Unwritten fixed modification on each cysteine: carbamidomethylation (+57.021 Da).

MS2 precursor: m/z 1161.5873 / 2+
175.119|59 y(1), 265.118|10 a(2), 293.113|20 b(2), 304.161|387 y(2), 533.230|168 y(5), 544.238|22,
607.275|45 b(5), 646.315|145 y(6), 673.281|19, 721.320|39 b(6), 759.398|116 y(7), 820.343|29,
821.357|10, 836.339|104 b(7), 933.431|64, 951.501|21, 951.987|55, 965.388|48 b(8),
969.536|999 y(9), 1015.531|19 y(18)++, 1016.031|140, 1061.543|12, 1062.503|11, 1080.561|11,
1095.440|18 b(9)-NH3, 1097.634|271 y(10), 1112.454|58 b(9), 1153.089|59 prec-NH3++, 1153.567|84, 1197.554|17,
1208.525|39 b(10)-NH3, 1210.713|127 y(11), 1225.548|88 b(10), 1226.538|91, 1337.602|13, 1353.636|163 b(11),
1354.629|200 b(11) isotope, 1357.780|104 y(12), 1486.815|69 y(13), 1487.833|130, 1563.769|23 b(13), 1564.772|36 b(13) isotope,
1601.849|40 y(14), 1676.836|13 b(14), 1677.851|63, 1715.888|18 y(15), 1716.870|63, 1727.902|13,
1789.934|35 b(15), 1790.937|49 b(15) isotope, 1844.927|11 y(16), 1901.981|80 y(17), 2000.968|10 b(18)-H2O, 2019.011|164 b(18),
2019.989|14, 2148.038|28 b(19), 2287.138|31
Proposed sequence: YEKGENDEFLKPIIIGGDER
Assignment confidence: 99%
Modifications: none | Theoretical neutral mass: 2321.1539 Da | Mass error: +2.6 ppm | Share of listed intensity explained: 81% | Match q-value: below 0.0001 | Precursor neutral mass: 2321.160 Da

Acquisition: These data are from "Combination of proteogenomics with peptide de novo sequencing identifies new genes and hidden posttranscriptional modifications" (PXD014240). Sample organism: Sordaria macrospora. Enzymatic digestion was performed using trypsin.